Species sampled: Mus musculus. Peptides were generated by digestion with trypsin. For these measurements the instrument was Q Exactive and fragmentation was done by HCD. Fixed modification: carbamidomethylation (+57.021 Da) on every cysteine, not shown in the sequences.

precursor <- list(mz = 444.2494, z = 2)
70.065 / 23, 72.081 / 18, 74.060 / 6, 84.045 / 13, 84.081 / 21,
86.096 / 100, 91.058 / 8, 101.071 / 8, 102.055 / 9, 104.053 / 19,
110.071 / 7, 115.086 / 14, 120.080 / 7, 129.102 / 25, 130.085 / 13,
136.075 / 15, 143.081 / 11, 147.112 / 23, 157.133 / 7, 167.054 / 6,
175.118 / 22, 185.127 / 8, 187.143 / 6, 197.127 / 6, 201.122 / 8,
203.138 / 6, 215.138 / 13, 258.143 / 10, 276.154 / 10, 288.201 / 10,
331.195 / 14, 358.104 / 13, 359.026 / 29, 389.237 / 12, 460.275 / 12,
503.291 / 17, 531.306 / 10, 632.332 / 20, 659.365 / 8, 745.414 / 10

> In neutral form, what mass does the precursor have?
Result 886.484 Da; calc: (m/z − 1.00728) × 2.

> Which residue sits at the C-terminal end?
Arginine (R).

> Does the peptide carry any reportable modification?
No.

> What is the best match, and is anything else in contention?
AALESQLR, firm, 99%

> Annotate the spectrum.
ion	m/z
imm(E-H2O)	84.045
imm(L/I)	86.096
imm(Q)	101.071
imm(E)	102.055
a(2)+	115.086
b(2)+	143.081
y(1)+	175.118
y(2)+	288.201
y(4)+	503.291
y(5)+	632.332
y(6)+	745.414